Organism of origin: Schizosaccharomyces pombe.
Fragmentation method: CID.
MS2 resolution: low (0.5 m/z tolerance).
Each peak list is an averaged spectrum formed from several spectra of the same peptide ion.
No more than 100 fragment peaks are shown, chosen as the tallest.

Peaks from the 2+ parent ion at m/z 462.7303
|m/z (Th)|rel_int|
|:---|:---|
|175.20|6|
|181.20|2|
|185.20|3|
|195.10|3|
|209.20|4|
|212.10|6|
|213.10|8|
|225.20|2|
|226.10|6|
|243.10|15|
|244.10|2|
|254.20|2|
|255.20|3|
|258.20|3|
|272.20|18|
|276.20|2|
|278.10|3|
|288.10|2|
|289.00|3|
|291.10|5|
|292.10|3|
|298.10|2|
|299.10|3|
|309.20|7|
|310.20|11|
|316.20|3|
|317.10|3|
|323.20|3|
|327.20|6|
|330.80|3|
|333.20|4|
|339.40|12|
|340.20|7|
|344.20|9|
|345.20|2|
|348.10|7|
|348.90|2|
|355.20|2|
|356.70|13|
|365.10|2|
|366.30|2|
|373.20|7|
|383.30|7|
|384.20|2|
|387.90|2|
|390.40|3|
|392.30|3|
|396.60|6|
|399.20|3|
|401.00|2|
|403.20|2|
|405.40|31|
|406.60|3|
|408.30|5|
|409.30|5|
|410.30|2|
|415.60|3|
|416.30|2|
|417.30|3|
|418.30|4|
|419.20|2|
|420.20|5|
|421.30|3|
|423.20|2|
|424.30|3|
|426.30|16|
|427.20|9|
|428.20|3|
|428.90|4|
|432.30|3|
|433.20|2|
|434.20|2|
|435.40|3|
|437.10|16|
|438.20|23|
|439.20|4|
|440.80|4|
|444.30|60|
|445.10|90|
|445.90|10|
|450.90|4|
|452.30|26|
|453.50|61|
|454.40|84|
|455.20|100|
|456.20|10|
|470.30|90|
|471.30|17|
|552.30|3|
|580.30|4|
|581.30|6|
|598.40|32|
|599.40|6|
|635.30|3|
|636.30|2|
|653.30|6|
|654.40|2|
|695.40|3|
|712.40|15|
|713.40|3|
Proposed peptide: DPNQPTPR
Estimated confidence: 99%
Could also be: none
Theoretical neutral mass: 923.4461 Da; Matched intensity: 50%; Bonds covered: 7 of 7; Protein match: Ribosome-associated protein oga1 (oga1, O42914)
Marked peaks: 175.20 y1 +R, 272.20 y2 +P, 373.20 y3 +T, 470.30 y4 +P, 598.40 y5 +Q, 712.40 y6 +N, 356.70 y6 2+, 405.40 y7 2+ +P, 213.10 b2 +DP, 327.20 b3 +N, 455.20 b4 +Q, 552.30 b5 +P, 653.30 b6 +T, 254.20 y2-H2O, 255.20 y2-NH3, 355.20 y3-H2O, 452.30 y4-H2O, 580.30 y5-H2O, 695.40 y6-NH3, 195.10 b2-H2O, 309.20 b3-H2O, 310.20 b3-NH3, 438.20 b4-NH3, 635.30 b6-H2O, 453.50 precursor-H2O 2+, 439.20 b4-NH3 13C, 456.20 b4 13C, 471.30 y4 13C, 599.40 y5 13C, 654.40 b6 13C, 713.40 y6 13C